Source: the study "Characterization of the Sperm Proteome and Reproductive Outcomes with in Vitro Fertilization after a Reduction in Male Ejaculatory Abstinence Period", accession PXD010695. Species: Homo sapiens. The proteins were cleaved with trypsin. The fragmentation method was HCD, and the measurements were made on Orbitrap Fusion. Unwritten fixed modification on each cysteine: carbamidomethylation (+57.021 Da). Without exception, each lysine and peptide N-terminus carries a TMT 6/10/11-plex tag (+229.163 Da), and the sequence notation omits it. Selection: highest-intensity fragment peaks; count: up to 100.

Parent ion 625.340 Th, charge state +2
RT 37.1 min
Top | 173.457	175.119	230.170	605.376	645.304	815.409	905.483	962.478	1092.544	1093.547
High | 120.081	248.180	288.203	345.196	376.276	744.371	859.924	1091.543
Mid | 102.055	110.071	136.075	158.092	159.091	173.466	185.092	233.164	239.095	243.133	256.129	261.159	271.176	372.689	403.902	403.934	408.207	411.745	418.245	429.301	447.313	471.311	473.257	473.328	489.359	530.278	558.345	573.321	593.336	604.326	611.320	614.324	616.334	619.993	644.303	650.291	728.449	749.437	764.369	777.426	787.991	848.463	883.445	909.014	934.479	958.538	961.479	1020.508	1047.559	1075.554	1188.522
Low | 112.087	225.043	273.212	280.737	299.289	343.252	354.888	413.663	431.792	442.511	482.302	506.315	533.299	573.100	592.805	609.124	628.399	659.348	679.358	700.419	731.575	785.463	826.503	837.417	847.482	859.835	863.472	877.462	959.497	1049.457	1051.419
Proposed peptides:
  DGAGDVAFIR - 99%
Mods: only the fixed ones
Monoisotopic mass: 1248.6665 Da
Bonds covered: 9 of 9
Protein's organism: Homo sapiens
Residues whose order the peaks leave open: none
Labelled peaks:
b5	645.304
y5	605.376
y1	175.119
b7	815.409
tag ion	230.170
b8	962.478
y9	905.483
F immonium	120.081
b6	744.371
y2	288.203
b1	345.196
y2-NH3	271.176
b9	1075.554
precursor-H2O^2	616.334
y7	777.426
y1-NH3	158.092
y3-NH3	418.245
a8	934.479
int. FI-CO	233.164
int. FI	261.159
y8	848.463
b4	530.278
b3	473.257
R-NH3 immonium	112.087